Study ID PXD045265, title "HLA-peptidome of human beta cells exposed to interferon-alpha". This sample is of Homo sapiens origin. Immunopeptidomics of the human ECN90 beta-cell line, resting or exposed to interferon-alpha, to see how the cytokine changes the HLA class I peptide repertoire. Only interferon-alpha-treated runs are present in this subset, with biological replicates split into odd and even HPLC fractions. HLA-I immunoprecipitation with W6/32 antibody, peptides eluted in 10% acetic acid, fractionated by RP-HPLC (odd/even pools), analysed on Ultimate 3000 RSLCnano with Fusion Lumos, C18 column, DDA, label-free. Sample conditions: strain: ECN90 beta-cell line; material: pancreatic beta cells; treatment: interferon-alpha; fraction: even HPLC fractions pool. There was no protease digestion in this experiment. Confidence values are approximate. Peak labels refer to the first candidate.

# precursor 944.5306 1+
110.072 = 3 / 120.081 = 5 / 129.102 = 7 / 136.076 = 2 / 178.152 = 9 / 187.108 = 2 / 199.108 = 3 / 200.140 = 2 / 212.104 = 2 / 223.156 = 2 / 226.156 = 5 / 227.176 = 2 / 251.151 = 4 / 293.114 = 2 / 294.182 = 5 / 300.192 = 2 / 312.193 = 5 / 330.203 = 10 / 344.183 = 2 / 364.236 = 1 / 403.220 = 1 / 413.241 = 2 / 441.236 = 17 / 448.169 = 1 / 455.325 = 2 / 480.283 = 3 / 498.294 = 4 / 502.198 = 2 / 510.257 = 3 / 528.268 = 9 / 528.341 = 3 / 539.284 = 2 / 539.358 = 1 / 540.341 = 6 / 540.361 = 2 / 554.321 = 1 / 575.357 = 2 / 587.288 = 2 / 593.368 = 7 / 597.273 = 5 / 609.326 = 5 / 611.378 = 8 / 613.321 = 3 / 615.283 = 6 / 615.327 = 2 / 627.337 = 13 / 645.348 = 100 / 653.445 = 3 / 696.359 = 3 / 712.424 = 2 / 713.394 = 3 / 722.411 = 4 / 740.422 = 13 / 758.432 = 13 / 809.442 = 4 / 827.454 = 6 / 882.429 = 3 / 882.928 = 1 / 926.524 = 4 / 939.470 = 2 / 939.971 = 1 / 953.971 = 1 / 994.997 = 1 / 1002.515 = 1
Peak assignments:
- y6, 645.348
- y7, 758.432
- b2, 187.108
- b3, 300.192
- b5, 498.294
- b6, 611.378
- b7, 740.422
- b8, 827.454
- y6-18, 627.337
- b5-18, 480.283
- b6-18, 593.368
- b7-18, 722.411
- b8-18, 809.442
- a7, 712.424
- precursor-18, 926.524
- internal-PT, 199.108
- internal-IPT-18, 294.182
- internal-IPT, 312.193
- internal-TLE, 344.183
- internal-PTLE, 441.236
- internal-PTLES, 528.268
Peptide call: SVIPTLESV, 0.99
Mods: none | Calculated mass: 943.5226 Da | Explained intensity: 64% | Cleavages seen: 6 of 8 | Order taken from the database: S1-V2, P4-T5